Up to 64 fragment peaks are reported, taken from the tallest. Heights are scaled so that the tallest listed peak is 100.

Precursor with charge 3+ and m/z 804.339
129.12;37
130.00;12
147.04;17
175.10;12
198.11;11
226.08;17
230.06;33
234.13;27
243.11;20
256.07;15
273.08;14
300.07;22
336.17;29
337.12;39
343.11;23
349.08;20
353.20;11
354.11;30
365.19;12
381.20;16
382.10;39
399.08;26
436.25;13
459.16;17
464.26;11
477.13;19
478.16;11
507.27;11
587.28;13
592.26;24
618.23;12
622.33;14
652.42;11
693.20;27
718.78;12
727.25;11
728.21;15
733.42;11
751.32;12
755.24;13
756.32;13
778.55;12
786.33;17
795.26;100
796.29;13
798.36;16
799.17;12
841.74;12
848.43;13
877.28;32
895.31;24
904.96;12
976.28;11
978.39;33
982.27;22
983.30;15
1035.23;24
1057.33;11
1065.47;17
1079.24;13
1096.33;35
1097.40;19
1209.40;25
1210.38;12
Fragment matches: y1-H2O 129.12 | y1 147.04 | b2-NH3 226.08 | b2 243.11 | b5++ 300.07 | y3 365.19 | y4 436.25 | y5 507.27 | y6 622.33 | b6 728.21 | y7-H2O 733.42 | y7 751.32 | precursor-H2O+++ 798.36 | y8-H2O 848.43 | b15++ 895.31 | y9-NH3 978.39 | b9 1057.33
Top hit: NKDIQEEEADEDEDEDAAFAK
Match confidence: 99%
Mods: none | Bond coverage: 10 of 20 | Source protein: Protein HBS1 (HBS1, Q9W074) | Residues the ladder does not order: N1-K2, D3-Q5, E7-A9, D10-D14, F19-A20

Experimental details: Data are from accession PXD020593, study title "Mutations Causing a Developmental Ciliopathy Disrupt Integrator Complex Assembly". Species in the dataset: Drosophila melanogaster and Homo sapiens. Sample conditions: strain: S2. The protease used was trypsin. Instrument used: Orbitrap Fusion. Fragments were measured at unit resolution, so match them within 0.5 m/z.